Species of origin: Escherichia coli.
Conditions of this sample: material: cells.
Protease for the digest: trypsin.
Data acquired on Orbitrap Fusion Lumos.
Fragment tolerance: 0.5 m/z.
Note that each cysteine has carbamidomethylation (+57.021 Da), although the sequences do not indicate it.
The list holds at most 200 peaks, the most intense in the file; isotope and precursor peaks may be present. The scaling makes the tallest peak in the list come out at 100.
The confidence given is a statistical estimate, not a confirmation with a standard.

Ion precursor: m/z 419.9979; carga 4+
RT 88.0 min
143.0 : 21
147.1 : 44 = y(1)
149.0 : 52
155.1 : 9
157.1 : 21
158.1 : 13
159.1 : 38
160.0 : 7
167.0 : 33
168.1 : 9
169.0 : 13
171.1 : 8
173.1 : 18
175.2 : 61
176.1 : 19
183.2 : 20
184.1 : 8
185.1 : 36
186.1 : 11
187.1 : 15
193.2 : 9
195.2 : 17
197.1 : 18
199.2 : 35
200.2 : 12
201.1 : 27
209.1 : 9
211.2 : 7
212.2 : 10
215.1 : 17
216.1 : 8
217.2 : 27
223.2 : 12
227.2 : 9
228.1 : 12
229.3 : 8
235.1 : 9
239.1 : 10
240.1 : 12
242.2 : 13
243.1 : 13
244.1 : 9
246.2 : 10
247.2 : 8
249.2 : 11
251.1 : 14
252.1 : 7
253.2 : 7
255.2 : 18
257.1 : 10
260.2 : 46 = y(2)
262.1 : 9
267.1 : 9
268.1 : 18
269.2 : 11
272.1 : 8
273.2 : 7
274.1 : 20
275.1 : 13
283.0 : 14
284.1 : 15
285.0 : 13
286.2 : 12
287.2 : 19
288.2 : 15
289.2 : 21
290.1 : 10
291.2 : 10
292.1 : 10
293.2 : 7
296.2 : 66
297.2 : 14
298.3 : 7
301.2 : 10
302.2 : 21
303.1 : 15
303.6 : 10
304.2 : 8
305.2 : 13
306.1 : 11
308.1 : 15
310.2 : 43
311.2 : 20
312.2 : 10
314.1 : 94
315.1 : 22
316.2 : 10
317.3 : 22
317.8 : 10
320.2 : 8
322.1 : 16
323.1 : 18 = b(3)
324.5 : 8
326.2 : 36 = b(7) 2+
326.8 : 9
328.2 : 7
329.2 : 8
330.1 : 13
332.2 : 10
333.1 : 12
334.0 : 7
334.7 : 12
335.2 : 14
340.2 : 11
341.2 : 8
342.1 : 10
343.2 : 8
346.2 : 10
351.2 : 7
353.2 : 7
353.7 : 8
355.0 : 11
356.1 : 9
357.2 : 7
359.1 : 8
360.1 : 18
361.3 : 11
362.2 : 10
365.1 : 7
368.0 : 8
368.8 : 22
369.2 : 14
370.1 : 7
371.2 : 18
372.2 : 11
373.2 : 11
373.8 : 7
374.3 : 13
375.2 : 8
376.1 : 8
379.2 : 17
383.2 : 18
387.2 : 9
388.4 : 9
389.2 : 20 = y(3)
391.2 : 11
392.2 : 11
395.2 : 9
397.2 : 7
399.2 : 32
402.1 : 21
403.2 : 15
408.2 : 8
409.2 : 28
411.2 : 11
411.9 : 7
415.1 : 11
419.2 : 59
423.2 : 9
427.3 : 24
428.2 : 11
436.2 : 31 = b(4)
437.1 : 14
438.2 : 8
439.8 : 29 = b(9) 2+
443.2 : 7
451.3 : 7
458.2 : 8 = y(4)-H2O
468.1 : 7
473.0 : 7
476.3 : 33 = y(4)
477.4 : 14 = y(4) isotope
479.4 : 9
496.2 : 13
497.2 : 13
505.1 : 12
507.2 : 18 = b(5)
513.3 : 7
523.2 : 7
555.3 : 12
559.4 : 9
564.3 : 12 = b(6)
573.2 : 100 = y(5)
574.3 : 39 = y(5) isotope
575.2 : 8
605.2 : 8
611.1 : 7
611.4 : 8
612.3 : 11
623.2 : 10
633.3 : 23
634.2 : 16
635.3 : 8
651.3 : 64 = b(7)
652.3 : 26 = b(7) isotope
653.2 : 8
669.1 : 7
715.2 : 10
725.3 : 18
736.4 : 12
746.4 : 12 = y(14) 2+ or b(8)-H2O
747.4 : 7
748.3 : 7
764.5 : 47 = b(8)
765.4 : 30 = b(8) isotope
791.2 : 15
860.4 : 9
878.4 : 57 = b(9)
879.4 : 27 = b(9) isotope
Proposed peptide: KGHIAGSINLLPSEIK [near certain]
Calculated mass: 1675.9621 Da; Precursor mass error: +0.2 ppm; Backbone bonds with an ion: 12 of 15; Source protein: Uncharacterized protein YibN (yibN, P0AG29); Species: Escherichia coli; Measured neutral mass: 1675.962 Da